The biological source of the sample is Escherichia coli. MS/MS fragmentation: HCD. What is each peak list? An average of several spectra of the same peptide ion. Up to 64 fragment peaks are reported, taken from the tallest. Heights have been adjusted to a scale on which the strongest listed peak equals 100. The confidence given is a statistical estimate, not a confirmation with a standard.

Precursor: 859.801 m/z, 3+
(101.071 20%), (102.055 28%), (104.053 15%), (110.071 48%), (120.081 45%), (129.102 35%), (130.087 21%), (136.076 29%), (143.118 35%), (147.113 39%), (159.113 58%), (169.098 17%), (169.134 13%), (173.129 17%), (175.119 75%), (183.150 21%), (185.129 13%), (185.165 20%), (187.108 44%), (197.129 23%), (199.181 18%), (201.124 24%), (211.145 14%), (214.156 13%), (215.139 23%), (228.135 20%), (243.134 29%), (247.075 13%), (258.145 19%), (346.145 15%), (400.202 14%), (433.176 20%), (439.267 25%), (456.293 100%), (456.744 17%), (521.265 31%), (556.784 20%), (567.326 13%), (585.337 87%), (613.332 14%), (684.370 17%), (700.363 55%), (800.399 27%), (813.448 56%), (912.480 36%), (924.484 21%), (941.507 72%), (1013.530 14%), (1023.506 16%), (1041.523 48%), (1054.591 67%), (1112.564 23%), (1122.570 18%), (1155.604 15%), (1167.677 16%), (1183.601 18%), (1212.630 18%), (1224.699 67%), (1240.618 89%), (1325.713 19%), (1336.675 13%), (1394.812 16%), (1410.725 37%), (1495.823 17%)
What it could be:
#1 LRDEVADLEAAGIGIIQIDEPALR	99%
PTMs: none
Molecular formula: C112H189N31O38
Calculated mass: 2576.3810 Da
Organism: Escherichia coli
Interpreted peaks: immonium Q = 101.071 | immonium E = 102.055 | int(PA) = 169.098 | y1 = 175.119 | int(AL) = 185.129 | int(LE-CO) = 215.139 | int(GIG) = 228.135 | int(LE) = 243.134 | b7 2+ = 400.202 | y4-NH3 = 439.267 | y4 = 456.293 | b8 2+ = 456.744 | b9 2+ = 521.265 | b10 2+ = 556.784 | y5-H2O = 567.326 | y5 = 585.337 | b5 = 613.332 | b6 = 684.370 | y6 = 700.363 | y7 = 813.448 | b8 = 912.480 | y8-NH3 = 924.484 | y8 = 941.507 | a9 = 1013.530 | b9-H2O = 1023.506 | b9 = 1041.523 | y9 = 1054.591 | b10 = 1112.564 | a11 = 1155.604 | y10 = 1167.677 | b11 = 1183.601 | a12 = 1212.630 | y11 = 1224.699 | b12 = 1240.618 | b13-NH3 = 1336.675 | y13 = 1394.812 | b14 = 1410.725